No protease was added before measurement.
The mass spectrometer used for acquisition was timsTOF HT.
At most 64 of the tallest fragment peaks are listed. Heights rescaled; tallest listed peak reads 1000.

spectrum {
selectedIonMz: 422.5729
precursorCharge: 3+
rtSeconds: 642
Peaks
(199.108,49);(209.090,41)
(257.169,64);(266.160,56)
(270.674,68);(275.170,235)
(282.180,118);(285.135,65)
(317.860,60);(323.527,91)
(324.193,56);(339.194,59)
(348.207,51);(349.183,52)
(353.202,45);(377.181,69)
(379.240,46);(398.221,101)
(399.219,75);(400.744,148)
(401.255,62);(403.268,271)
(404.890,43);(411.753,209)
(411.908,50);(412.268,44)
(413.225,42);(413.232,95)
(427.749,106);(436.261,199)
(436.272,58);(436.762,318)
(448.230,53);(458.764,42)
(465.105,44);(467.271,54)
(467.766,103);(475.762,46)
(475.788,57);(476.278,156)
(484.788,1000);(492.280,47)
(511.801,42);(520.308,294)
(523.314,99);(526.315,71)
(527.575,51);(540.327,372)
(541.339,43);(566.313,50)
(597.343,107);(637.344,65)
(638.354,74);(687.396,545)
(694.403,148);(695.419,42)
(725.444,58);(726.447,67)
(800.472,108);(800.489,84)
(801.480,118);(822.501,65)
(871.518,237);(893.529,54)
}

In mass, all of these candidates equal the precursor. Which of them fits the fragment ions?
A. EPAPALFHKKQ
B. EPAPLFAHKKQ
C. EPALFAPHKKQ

The answer is EPAPALFHKKQ, option A. Match counts for b and y ions: 10 for A, 7 for B and 5 for C.

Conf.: 0.99
Fragment assignments:
a2+	199.108
b2-H2O+	209.090
HK internal	266.160
y2+	275.170
PAL internal	282.180
FH internal	285.135
y8+++	323.527
b4-H2O+	377.181
LFH internal	398.221
y6++	400.744
y3+	403.268
FHK internal	413.232
y7-NH3++	427.749
y7++	436.261
y8-NH3++	476.278
y8++	484.788
y9++	520.308
LFHK internal	526.315
y4+	540.327
PALFH internal	566.313
PAPALF internal	597.343
y5+	687.396
PALFHK internal	694.403
y6+	800.472
y7+	871.518